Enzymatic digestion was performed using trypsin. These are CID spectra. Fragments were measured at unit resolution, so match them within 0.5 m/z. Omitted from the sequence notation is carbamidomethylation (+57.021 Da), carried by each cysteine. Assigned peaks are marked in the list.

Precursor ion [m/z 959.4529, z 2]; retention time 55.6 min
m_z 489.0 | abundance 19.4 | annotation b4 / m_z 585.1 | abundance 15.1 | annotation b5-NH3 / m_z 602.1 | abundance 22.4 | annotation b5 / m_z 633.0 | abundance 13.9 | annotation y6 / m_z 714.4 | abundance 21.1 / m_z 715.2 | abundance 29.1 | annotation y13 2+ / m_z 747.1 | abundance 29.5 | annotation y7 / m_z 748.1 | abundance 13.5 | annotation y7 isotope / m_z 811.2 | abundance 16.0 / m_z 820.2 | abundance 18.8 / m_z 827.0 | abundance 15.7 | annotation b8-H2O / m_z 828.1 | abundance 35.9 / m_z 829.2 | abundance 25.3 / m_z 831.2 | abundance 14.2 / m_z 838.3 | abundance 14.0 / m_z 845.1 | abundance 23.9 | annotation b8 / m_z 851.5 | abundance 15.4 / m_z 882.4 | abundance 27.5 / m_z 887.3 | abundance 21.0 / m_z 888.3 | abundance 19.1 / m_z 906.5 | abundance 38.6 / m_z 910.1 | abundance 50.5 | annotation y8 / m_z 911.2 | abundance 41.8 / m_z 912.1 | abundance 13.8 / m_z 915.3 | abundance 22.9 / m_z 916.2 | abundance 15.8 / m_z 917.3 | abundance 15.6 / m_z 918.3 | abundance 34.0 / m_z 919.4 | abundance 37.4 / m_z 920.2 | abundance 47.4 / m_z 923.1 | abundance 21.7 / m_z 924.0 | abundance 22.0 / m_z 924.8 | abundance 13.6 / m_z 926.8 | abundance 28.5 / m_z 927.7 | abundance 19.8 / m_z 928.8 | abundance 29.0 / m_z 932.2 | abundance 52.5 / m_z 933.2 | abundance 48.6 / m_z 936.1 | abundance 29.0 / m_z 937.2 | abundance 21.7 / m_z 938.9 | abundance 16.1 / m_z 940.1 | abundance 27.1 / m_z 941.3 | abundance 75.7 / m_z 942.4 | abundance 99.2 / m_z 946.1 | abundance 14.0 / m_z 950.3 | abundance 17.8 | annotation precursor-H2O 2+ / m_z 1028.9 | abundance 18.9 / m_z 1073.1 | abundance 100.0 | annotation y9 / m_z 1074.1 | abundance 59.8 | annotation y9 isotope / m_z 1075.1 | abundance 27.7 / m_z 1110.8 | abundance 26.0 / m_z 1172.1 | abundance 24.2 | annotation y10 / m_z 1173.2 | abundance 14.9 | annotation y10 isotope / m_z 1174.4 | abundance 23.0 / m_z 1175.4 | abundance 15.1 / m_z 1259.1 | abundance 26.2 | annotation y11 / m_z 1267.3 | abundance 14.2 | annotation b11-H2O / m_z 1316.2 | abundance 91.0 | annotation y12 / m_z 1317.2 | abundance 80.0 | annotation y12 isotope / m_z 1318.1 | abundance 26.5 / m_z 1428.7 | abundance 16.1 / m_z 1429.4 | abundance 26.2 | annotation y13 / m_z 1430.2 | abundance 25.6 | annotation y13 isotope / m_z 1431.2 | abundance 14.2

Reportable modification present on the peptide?
No, nothing to report.

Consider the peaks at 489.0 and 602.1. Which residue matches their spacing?
The difference is 113.1, which corresponds to leucine or isoleucine (L/I), residue mass 113.1.

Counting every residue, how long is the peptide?
Length: 17 residues.

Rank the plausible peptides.
FNNLIGSVYYNDGNEAK
Reliability: almost certain
Other possibilities: -